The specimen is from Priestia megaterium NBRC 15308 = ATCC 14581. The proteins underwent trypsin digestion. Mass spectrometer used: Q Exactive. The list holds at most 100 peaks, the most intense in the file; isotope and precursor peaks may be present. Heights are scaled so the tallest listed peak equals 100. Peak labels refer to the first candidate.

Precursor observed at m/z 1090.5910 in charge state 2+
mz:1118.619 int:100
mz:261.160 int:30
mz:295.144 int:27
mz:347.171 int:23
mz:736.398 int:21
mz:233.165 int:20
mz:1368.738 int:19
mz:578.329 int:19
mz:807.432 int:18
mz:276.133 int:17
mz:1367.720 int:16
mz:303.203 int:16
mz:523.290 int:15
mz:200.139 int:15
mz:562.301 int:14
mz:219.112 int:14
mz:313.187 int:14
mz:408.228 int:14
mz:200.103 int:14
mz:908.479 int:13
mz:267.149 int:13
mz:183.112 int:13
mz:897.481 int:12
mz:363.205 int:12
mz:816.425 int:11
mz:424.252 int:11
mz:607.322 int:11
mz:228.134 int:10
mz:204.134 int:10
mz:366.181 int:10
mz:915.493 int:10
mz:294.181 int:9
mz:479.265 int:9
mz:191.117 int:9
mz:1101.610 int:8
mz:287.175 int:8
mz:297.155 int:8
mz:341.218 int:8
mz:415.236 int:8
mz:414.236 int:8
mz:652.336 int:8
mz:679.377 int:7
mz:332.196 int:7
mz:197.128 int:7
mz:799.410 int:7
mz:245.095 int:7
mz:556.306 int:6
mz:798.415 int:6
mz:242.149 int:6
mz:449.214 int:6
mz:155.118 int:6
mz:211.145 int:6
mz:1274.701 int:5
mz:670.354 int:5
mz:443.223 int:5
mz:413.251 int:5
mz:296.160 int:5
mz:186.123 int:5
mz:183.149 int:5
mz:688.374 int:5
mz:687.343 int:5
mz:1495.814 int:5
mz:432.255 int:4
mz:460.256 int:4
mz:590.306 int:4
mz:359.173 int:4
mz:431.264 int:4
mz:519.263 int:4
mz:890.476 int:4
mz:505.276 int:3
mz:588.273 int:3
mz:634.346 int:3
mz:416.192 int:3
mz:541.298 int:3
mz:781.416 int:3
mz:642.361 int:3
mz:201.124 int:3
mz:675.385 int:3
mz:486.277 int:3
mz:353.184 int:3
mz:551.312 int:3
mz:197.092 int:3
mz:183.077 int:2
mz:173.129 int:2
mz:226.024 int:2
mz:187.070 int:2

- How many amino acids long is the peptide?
  The peptide is 21 residues long.

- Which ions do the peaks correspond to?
  186.123 [y2-H2O], 204.134 [y2], 233.165 [a2], 261.160 [b2], 303.203 [y3], 313.187 [int(AQL)], 347.171 [int(FAQ)], 366.181 [int(FFA)], 408.228 [b3], 413.251 [y4-H2O], 414.236 [y4-NH3], 431.264 [y4], 460.256 [int(FAQL)], 479.265 [b4], 541.298 [int(PLTAGT)], 578.329 [y5], 607.322 [b5], 679.377 [y6], 736.398 [y7], 807.432 [y8], 890.476 [y9-H2O], 908.479 [y9], 1118.619 [y11], 1274.701 [y13]

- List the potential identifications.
  IFFAQLADGVPLTAGTFQVGK, probability 0.99